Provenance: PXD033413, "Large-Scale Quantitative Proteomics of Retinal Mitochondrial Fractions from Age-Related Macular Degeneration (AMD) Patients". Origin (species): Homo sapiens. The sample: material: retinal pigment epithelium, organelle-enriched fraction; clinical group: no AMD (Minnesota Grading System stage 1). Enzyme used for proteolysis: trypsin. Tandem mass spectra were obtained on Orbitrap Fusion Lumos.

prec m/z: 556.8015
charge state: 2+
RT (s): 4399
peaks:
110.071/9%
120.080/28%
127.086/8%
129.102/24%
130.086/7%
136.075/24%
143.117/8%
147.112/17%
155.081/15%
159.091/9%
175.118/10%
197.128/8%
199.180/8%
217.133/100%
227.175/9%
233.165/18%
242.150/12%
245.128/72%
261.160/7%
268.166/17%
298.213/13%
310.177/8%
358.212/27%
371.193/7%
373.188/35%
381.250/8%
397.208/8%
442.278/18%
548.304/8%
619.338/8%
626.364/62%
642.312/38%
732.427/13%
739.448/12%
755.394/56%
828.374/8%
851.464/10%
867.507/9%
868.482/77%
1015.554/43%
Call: PFLLSGTSYK, confident
Elemental formula: C53H81N11O15
Calculated mass: 1111.5914 Da
Precursor error: -2.6 ppm
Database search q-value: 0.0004
Peptide ends: one end was not made by the enzyme
Order not shown by the fragments: S5-T7
Ions assigned: {"y1": 147.11, "y2": 310.18, "y3": 397.21, "y6": 642.31, "y7": 755.39, "y8": 868.48, "y9": 1015.55, "b2": 245.13, "b3": 358.21, "y1-H2O": 129.10, "y1-NH3": 130.09, "a2": 217.13, "internal LL-CO": 199.18, "internal LL": 227.18, "internal FL-CO": 233.17, "internal FL": 261.16, "imm(F)": 120.08, "imm(Y)": 136.08}